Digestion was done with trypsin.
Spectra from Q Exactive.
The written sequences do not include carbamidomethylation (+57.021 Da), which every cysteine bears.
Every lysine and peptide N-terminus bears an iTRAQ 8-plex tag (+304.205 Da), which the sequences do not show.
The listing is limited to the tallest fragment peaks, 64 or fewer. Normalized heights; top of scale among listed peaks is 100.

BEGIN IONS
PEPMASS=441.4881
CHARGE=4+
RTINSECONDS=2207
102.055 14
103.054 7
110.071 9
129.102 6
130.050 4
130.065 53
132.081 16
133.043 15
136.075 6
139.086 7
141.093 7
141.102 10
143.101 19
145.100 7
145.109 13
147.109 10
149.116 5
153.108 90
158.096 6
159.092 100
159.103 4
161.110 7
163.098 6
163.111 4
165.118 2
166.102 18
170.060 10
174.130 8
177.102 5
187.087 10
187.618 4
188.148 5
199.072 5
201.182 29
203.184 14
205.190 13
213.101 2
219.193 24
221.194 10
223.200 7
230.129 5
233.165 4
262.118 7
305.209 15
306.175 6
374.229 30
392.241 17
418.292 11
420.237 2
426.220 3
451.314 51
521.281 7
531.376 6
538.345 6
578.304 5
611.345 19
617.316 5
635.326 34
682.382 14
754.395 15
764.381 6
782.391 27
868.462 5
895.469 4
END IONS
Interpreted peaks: y1 +K = 451.314; y2 +C = 611.345; y2^2 = 306.175; y3 +A = 682.382; y4 +W = 868.462; b1 +S = 392.241; b2 +E = 521.281; b3 +G = 578.304; b4 +G = 635.326; b5 +F = 782.391; b6 +I = 895.469; y4-NH3^2 = 426.220; b4-H2O = 617.316; b5-H2O = 764.381; a5 = 754.395; internal GGF = 262.118; immonium E = 102.055; immonium C(cam) = 133.043; immonium W = 159.092; cleaved tag = 305.209
Top hit: SEGGFIWACK (confidence 99%)
PTMs: only the fixed ones; Error: -5.7 ppm; Share of listed intensity explained: 41%; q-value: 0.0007; Taxon: Ctenopharyngodon idella; Order not shown by the fragments: none